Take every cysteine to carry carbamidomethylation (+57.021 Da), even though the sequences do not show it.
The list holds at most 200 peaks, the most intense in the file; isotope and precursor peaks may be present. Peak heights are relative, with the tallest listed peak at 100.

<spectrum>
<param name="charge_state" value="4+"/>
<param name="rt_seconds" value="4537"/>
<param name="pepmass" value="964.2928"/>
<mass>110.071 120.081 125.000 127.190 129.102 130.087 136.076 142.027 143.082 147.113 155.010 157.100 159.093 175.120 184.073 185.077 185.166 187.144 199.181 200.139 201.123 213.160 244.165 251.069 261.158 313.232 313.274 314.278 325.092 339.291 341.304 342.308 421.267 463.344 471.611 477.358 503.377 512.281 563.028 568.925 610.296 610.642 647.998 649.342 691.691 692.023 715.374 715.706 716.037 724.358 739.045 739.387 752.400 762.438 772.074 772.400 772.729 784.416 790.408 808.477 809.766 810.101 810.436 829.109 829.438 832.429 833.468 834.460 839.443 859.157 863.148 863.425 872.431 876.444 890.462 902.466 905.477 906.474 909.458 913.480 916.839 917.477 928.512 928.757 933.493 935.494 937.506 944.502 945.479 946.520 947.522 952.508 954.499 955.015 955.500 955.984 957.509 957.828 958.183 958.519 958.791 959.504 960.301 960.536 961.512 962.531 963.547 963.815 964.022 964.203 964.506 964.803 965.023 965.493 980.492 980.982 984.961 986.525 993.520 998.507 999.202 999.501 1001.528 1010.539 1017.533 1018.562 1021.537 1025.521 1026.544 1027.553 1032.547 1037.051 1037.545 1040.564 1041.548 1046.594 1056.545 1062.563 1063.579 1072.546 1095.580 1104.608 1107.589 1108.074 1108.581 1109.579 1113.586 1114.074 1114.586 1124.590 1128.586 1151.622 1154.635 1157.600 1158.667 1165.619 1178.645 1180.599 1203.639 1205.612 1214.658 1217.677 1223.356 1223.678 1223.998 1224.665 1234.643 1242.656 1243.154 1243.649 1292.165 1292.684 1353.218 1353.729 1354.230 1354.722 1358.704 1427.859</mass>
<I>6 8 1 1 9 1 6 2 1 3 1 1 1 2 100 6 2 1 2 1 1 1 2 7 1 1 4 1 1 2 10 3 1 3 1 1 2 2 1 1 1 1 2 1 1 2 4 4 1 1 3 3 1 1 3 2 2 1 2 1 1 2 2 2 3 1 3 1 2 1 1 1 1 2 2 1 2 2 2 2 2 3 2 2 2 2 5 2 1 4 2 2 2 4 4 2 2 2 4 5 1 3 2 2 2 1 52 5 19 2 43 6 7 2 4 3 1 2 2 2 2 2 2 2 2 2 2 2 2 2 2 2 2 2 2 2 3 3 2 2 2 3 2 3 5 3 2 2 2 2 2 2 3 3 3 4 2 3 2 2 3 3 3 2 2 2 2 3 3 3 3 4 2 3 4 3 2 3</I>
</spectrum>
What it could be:
- ASGRLGTRAMVYYMSTTIIAAVLGVILVLAIHPGNPK, probability 0.90
Chemical formula: C175H293N47O46S2
Theoretical neutral mass: 3853.1474 Da
Mass error: -1.4 ppm
Cleavages seen: 14 of 36
Precursor neutral mass: 3853.142 Da
Residues the ladder does not order: A1-M10, V11-I18, V25-L29, P33-N35
Annotated peaks: 110.071 is H immonium | 129.102 is y1-H2O | 130.087 is y1-NH3 | 136.076 is Y immonium | 147.113 is y1 | 244.165 is y2 | 512.281 is y5 | 649.342 is y6 | 691.691 is b19^3 | 692.023 is b19^3 M+1 | 715.374 is b20^3 | 715.706 is b20^3 M+1 | 716.037 is b20^3 M+2 | 739.045 is b21^3 | 762.438 is y7 | 772.074 is b22^3 | 809.766 is b23^3 | 810.101 is b23^3 M+1 | 810.436 is b23^3 M+2 | 833.468 is y8 | 980.492 is b18^2 | 1001.528 is b10 | 1037.051 is b19^2 | 1037.545 is b19^2 M+1 | 1072.546 is b20^2 | 1108.074 is b21^2 | 1108.581 is b21^2 M+1 | 1157.600 is b22^2 | 1205.612 is b23-NH3^2 | 1242.656 is b24^2 | 1243.154 is b24^2 M+1 | 1243.649 is b24^2 M+2 | 1427.859 is y14

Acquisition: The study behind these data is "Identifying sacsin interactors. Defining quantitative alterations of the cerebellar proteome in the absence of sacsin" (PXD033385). The study's record names Homo sapiens and Mus musculus. Conditions of this sample: strain: C57BL/6; material: cerebellum; genotype: wild type; extract: whole tissue lysate (8 M urea); method: Orbitrap Exploris 480. Digestion of the proteins employed trypsin. MS2 fragmentation method: HCD.